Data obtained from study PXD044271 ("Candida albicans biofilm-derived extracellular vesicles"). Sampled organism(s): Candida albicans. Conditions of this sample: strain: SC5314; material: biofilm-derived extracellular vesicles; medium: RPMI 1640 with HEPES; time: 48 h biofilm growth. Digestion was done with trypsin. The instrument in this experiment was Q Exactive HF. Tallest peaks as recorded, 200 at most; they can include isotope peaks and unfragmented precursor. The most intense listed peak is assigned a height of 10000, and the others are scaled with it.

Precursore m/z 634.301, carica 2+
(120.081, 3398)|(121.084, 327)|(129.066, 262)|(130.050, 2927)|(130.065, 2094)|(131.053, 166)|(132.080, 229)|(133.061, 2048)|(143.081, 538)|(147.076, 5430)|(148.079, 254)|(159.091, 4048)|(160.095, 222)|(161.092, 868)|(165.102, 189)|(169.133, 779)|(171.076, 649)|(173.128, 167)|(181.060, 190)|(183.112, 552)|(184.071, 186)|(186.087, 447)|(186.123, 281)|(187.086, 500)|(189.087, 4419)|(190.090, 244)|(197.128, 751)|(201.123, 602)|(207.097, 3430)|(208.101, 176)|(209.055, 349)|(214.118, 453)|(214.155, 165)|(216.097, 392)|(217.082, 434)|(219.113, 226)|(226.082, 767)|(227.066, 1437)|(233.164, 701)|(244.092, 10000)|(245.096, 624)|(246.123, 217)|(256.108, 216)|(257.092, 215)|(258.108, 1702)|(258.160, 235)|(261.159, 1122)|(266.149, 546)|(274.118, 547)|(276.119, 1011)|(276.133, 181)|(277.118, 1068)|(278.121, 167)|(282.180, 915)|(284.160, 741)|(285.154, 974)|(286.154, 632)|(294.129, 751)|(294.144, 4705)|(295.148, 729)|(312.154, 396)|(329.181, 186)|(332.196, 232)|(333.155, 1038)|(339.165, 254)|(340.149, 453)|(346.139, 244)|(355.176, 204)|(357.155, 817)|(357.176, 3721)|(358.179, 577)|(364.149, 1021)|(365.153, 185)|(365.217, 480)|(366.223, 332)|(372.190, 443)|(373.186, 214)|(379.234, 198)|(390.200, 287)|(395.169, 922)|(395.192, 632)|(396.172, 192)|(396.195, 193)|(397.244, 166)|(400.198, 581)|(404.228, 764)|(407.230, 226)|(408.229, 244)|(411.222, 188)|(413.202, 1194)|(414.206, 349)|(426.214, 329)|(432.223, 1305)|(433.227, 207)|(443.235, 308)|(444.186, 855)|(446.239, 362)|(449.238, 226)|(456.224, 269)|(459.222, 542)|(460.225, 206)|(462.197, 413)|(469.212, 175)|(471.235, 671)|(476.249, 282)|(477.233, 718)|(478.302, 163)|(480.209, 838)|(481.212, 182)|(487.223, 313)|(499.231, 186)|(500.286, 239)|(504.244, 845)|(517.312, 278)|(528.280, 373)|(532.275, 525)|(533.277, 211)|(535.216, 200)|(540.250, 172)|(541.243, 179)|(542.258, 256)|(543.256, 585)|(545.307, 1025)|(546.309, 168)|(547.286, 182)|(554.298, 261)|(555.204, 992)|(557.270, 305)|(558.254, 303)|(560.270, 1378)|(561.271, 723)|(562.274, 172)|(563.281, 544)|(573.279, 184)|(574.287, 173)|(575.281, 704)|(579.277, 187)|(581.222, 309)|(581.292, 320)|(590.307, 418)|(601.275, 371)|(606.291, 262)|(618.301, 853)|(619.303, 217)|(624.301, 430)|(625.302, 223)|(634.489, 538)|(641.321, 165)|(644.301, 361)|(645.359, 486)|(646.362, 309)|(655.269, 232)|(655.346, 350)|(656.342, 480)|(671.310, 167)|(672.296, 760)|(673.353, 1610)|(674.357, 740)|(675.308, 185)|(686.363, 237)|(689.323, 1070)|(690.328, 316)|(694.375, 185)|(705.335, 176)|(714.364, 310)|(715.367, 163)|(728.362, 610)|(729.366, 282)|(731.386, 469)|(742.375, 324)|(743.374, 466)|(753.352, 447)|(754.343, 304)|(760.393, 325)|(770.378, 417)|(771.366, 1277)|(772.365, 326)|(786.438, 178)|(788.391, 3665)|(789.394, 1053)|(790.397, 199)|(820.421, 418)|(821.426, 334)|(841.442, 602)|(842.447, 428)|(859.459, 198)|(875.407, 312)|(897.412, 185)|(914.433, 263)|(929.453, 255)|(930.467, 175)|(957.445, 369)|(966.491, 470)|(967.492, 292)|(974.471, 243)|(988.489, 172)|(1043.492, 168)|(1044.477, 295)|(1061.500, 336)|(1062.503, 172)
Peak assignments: b2 (244.092); y2-H2O (189.087); Imm-W (159.091); b3 (357.176); b7 (788.391); y2 (207.097); Imm-F (120.081); b2-NH3 (227.066); int(FANV) (432.223); b7-NH3 (771.366); int(LF) (261.159); b6 (689.323); b7+i (789.394); int(FAN) (333.155); y3-H2O (276.119); int(ANV) (285.154); b4 (504.244); y4 (480.209); b2-H2O (226.082); b6-NH3 (672.296); y3 (294.129); b5 (575.281); int(LF-CO) (233.164); int(ANVW) (471.235); int(VW) (286.154); b2+i (245.096); int(NVW) (400.198); b3+i (358.179); int(WS) (274.118); int(NV) (214.118); b3-NH3 (340.149); int(AN) (186.087); b7-H2O (770.378); y4-H2O (462.197); a2 (216.097); b8-NH3 (957.445); int(LFAN) (446.239); b9 (1061.500); Imm-F+i (121.084); b7-NH3+i (772.365); a7 (760.393); b6+i (690.328); b5-H2O (557.270); b5-NH3 (558.254); b9-NH3 (1044.477); a4 (476.249); int(NV-CO) (186.123); b3-H2O (339.165); y2-H2O+i (190.090); b8 (974.471); int(VW-CO) (258.160); int(LFA) (332.196); int(FA) (219.113); Imm-W+i (160.095); int(WS-CO) (246.123); int(WS-H2O) (256.108); int(VWS) (373.186); int(FANV)+i (433.227); int(VWS-H2O) (355.176); b7+2i (790.397); y5 (579.277); a3 (329.181); y6-H2O (675.308); y4+i (481.212); a5 (547.286); y2+i (208.101); b9+i (1062.503); b9-H2O (1043.492); b6-H2O (671.310)
Likeliest peptide: DQLFANVWSTS (99%)
PTMs: none | Formula: C57H82N14O19 | Monoisotopic mass: 1266.5881 Da | Explained intensity: 47% | Backbone bonds with an ion: 8 of 10 | Order not shown by the fragments: D1-Q2, T10-S11